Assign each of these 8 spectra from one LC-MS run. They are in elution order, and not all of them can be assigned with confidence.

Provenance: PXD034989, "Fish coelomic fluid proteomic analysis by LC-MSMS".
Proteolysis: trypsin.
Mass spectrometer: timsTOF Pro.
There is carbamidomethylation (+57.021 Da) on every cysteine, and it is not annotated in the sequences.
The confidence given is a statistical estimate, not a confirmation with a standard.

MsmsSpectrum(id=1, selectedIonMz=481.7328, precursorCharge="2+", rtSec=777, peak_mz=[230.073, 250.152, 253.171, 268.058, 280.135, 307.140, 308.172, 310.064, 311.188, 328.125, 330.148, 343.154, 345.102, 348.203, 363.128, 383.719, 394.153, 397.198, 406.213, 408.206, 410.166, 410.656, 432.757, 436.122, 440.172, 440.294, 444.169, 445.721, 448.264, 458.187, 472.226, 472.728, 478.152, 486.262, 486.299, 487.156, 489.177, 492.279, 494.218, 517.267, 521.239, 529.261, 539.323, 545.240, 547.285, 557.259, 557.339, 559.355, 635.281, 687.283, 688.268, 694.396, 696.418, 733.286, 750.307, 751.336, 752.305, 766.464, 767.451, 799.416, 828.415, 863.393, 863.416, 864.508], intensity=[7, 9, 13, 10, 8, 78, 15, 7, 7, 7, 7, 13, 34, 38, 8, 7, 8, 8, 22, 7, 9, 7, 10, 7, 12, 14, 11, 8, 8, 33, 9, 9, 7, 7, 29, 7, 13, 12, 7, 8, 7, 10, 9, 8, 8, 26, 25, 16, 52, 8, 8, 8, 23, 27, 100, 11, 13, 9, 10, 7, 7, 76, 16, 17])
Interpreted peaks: 307.140 is y2, 345.102 is int(DND), 406.213 is y3, 458.187 is int(LDND), 472.728 is parent-H2O++, 489.177 is int(NDVC), 521.239 is y4, 529.261 is a5, 557.259 is b5, 635.281 is y5, 733.286 is y6-NH3, 750.307 is y6, 863.393 is y7
Ranking:
  VLDNDVCK [very high]

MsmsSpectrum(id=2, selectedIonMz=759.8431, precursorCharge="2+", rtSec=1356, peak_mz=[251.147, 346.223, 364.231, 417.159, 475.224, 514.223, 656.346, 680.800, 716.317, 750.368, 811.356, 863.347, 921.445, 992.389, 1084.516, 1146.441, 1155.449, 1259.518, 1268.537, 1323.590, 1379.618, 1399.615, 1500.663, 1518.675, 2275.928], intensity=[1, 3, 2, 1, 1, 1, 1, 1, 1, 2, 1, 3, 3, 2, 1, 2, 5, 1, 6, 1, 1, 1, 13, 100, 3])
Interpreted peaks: 251.147 is b2, 346.223 is b3-H2O, 364.231 is b3, 475.224 is y4, 863.347 is y8, 992.389 is y9, 1155.449 is y10, 1268.537 is y11, 1518.675 is parent
Ranking:
  HLLYESDADQDGR [high]

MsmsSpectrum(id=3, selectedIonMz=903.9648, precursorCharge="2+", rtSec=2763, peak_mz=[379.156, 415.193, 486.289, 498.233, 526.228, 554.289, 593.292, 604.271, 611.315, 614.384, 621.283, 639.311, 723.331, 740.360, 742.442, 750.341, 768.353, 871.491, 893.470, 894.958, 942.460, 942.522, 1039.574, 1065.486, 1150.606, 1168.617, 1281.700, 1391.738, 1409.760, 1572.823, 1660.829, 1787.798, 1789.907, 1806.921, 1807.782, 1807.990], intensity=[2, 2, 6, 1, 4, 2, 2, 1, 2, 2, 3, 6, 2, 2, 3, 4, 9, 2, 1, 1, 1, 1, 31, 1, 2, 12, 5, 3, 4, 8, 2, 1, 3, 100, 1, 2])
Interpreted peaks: 486.289 is y4, 498.233 is a4, 526.228 is b4, 554.289 is int(PAEGAK), 611.315 is a5, 614.384 is y5, 639.311 is b5, 740.360 is a6, 742.442 is y7, 750.341 is b6-H2O, 768.353 is b6, 871.491 is y8, 894.958 is parent-H2O++, 942.522 is y9, 1039.574 is y10, 1065.486 is b9, 1150.606 is y11-H2O, 1168.617 is y11, 1281.700 is y12, 1391.738 is y13-H2O, 1409.760 is y13, 1572.823 is y14, 1660.829 is b15, 1806.921 is parent
Ranking:
  FSYQLEPAEGAKPIEK [very high]

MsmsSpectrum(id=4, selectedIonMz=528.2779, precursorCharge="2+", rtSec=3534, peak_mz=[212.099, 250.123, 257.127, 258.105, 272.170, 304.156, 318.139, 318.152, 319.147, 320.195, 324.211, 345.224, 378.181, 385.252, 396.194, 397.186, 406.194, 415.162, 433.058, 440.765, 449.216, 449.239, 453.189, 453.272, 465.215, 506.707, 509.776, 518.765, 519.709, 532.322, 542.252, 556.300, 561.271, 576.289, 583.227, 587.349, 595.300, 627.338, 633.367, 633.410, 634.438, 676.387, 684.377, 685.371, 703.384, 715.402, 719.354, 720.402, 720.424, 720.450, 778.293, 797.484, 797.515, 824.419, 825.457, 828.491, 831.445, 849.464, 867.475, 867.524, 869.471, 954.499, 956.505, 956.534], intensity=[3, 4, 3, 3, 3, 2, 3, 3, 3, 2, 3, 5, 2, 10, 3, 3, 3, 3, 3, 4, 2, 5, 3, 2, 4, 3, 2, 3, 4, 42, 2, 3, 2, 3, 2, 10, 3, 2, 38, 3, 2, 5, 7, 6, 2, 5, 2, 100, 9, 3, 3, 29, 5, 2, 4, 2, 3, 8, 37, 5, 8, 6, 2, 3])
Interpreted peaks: 272.170 is y2, 318.139 is b3-H2O, 385.252 is y3, 449.239 is int(STFL), 532.322 is y4, 633.367 is y5, 703.384 is y6-NH3, 720.402 is y6, 849.464 is y7-H2O, 867.475 is y7, 954.499 is y8
Ranking:
  TSFSTFLPR [very high]

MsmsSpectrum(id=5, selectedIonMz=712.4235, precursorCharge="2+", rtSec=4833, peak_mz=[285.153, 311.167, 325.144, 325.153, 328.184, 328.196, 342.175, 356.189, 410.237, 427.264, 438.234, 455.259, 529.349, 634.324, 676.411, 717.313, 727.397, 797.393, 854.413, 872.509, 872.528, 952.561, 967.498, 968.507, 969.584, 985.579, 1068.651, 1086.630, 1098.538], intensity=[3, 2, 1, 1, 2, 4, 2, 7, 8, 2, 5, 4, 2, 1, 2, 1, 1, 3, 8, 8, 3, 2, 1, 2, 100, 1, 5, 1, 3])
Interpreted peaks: 328.196 is a3, 356.189 is b3, 427.264 is a4, 438.234 is b4-NH3, 455.259 is b4, 952.561 is b8, 969.584 is y8, 1068.651 is y9
Ranking:
  QVQVRLVEPLSR [low]
Another precursor seems to contribute: EVVMLGYGSMIAR/2 at m/z 713.36, with 328.184 is b3, 797.393 is y7, 854.413 is y8, 967.498 is y9, 1098.538 is y10

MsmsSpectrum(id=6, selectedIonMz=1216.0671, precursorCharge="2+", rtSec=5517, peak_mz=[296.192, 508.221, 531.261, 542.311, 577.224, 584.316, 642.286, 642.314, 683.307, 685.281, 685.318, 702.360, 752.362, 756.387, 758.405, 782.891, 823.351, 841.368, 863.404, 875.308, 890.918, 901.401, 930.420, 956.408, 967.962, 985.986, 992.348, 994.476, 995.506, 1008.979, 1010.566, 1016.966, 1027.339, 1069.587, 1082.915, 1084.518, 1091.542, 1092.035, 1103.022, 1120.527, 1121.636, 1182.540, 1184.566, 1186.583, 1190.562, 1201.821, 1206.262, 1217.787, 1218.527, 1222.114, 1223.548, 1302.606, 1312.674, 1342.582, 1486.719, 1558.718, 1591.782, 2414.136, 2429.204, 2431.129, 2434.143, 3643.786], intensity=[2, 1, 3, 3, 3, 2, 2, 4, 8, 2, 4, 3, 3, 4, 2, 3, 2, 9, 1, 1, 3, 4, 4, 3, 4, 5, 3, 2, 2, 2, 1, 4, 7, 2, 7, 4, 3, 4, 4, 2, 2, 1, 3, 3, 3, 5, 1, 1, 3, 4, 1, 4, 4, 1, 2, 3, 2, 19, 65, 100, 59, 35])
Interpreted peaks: 683.307 is b6, 756.387 is y6, 823.351 is b8-H2O, 841.368 is b8, 956.408 is b9, 967.962 is y17++, 1008.979 is y18-NH3++, 1312.674 is y11, 2431.129 is parent
Ranking:
  YSFVGETGDYNTDIIYM[Oxidation]VLSK [high]

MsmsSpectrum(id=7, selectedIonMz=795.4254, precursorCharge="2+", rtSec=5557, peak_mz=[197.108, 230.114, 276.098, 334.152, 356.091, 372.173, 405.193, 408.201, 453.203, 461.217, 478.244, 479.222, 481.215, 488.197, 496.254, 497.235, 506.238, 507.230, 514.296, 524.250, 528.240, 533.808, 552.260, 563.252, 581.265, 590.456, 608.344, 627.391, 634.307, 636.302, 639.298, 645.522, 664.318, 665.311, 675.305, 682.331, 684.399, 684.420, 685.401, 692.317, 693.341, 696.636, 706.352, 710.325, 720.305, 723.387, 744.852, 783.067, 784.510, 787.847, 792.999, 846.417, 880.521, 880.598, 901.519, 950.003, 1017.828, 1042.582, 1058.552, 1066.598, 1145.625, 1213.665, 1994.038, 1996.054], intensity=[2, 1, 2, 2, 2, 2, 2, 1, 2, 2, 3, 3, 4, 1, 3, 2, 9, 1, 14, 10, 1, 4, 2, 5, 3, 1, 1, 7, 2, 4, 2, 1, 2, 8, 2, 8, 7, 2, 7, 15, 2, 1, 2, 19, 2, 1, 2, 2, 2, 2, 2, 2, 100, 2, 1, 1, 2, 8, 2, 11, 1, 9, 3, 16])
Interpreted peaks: 230.114 is b3, 334.152 is int(FW), 496.254 is a5, 506.238 is b5-H2O, 514.296 is y4, 524.250 is b5, 533.808 is y9++, 682.331 is a6, 684.399 is y6, 692.317 is b6-H2O, 710.325 is b6, 880.521 is y8, 1058.552 is b10-H2O, 1066.598 is y9, 1213.665 is y10
Ranking:
  AGTFFWPVGIPLER [very high]

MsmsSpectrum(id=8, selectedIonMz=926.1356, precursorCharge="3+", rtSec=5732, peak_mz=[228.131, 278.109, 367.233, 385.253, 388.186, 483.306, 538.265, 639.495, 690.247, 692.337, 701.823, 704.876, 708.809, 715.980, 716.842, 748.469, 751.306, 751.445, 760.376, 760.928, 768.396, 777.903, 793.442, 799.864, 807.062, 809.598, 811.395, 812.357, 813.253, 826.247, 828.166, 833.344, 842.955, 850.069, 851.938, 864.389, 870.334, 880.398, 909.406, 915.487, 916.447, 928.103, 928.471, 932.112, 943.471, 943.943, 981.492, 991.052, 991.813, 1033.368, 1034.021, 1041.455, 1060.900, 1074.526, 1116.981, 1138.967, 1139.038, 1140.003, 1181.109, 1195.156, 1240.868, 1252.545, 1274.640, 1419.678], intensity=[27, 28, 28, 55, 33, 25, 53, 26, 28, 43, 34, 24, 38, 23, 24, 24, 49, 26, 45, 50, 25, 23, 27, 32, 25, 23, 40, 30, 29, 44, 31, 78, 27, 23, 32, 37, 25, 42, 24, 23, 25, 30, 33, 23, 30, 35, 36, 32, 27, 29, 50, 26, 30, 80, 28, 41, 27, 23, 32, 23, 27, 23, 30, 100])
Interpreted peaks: 278.109 is b2, 692.337 is b6-H2O, 751.306 is y6, 864.389 is y7, 928.471 is y16++, 1034.021 is y18++, 1074.526 is y9, 1419.678 is b12
Ranking:
  YNALFTPNELQQVALPLLSNQDCK [high]